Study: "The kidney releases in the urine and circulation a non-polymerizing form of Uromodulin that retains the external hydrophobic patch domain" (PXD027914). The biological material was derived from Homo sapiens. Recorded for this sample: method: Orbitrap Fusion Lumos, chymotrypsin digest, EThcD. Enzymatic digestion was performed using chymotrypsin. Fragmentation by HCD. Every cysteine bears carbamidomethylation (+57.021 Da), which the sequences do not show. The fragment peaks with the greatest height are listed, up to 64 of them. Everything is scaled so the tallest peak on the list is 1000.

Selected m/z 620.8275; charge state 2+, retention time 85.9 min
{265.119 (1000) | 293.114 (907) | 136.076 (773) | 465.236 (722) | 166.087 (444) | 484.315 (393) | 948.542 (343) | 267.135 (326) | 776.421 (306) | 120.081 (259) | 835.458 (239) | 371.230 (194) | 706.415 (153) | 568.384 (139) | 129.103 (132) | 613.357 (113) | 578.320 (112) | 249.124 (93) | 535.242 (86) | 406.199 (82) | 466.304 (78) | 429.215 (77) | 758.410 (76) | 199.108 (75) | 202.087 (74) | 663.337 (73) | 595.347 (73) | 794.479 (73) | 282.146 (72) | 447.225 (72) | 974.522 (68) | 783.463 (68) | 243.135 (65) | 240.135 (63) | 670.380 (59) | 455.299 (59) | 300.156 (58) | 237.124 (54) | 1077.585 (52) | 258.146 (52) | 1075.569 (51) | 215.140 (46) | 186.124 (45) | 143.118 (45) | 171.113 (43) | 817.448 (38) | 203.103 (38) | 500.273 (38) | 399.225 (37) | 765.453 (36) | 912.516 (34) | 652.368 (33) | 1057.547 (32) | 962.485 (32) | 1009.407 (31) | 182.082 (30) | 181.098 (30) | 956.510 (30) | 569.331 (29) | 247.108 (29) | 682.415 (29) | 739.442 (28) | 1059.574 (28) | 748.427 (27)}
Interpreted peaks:
y1 +F: 166.087
y2 +T: 267.135
y4 +PT: 465.236
y5 +I: 578.320
y6 +K: 706.415
y7 +E: 835.458
y8 +I: 948.542
y9 +E: 1077.585
b2 +YE: 293.114
b3 +I: 406.199
b4 +E: 535.242
b5 +K: 663.337
b6 +I: 776.421
b8 +PT: 974.522
b9 +T: 1075.569
y2-H2O: 249.124
y4-H2O: 447.225
y7-H2O: 817.448
y9-H2O: 1059.574
b6-H2O: 758.410
b8-H2O: 956.510
a2: 265.119
a6: 748.427
internal PT-CO: 171.113
internal PT-H2O: 181.098
internal PT: 199.108
internal TT: 203.103
internal EI-CO: 215.140
internal EK-H2O: 240.135
internal EI: 243.135
internal EK: 258.146
internal PTT-H2O: 282.146
internal PTT: 300.156
internal IEK: 371.230
internal IEKI: 484.315
internal EIEK: 500.273
imm. F: 120.081
imm. Y: 136.076
Likeliest peptide: YEIEKIPTTF [high]
PTMs: none | Error: +1.4 ppm | Cleavages seen: 8 of 9 | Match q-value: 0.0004 | Protein match: Apolipoprotein D (APOD, P05090) | Protein positions: 47-56 | Species: Homo sapiens | Observed mass: 1239.640 Da